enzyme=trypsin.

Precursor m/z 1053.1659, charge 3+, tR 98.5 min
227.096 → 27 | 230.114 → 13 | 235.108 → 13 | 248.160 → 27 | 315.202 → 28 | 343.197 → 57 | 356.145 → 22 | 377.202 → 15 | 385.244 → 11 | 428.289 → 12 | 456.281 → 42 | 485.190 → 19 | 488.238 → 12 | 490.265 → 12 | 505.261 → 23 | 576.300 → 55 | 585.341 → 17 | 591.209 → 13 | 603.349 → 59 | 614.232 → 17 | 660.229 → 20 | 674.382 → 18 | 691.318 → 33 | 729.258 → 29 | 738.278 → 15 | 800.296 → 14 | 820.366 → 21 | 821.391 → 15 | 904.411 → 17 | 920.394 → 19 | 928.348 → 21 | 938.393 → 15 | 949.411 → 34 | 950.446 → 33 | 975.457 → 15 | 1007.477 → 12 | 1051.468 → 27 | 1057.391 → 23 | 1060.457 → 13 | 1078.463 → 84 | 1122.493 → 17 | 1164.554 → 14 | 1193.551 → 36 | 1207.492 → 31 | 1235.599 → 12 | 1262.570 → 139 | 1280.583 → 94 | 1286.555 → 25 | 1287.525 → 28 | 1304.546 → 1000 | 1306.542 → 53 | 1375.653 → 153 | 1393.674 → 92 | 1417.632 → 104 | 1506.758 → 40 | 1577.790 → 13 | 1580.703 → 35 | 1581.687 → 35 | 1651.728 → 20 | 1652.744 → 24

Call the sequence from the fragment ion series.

With a charge of 3+, the precursor at m/z 1053.1659 amounts to 3156.476 Da as a neutral molecule.

The y ions, taken from the C-terminus, build up from water plus a proton (19.018):
y2 248.160: +229.142 = a gap (could be K + T, in either order)
y3 377.202: +129.042 = E
y4 505.261: +128.059 = Q
y5 576.300: +71.039 = A
y6 691.318: +115.018 = D
y7 820.366: +129.048 = E
y8 949.411: +129.045 = E
y9 1078.463: +129.052 = E
y10 1207.492: +129.029 = E
y11 1304.546: +97.054 = P
y12 1417.632: +113.086 = L/I
y13 1580.703: +163.071 = Y
y14 1651.728: +71.025 = A
Mass difference, last y ion to MH+: 1505.76 = an open gap

The b ladder begins at 1.007 (a proton) and is read from the N-terminus:
b 230.114: +229.107 = a gap (could be Q + T, in either order)
b 343.197: +113.083 = L/I
b 456.281: +113.084 = L/I
b 603.349: +147.068 = F
b 674.382: +71.033 = A
b 1007.477: +333.095 = a gap (could be M(+15.99) + W, in either order)
b 1193.551: +186.074 = a gap (could be W, or A + D, or E + G, in either order)
b 1280.583: +87.032 = S
b 1393.674: +113.091 = L/I
b 1506.758: +113.084 = L/I
b 1577.790: +71.032 = A

Putting the steps together: {229.107}LLFA{333.095}{186.074}SLLAYLPEEEEDAQE{229.142}. This is not a full sequence. Any L could be I.

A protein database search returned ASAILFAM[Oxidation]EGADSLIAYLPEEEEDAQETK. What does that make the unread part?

ASA weighs 229.106, for the gap of 229.107.
M[Oxidation]EG weighs 333.099, for the gap of 333.095.
AD weighs 186.064, for the gap of 186.074.
TK weighs 229.143, for the gap of 229.142.
Peptide mass: 3156.470 Da (calculated).

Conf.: 0.99
Annotated peaks: y11 1304.546, b14-H2O 1375.653, b13-H2O 1262.570, y12 1417.632, b13 1280.583, b14 1393.674, y9 1078.463, b6 603.349, b4 343.197, y5 576.300, b5 456.281, b15 1506.758, b12 1193.551, y13 1580.703, y8 949.411, y6 691.318, y10 1207.492, internal-PEEEED 729.258, a4 315.202, y11-NH3 1287.525, y2 248.160, y14 isotope 1652.744, y4 505.261, internal-PEE 356.145, y7 820.366, y14 1651.728, internal-PEEE 485.190, b7 674.382, b6-H2O 585.341, internal-PEEEE 614.232, y3 377.202, y9-H2O 1060.457, b16 1577.790, internal-AY 235.108, b3 230.114, a5 428.289, b10 1007.477, y4-NH3 488.238, internal-SAIL 385.244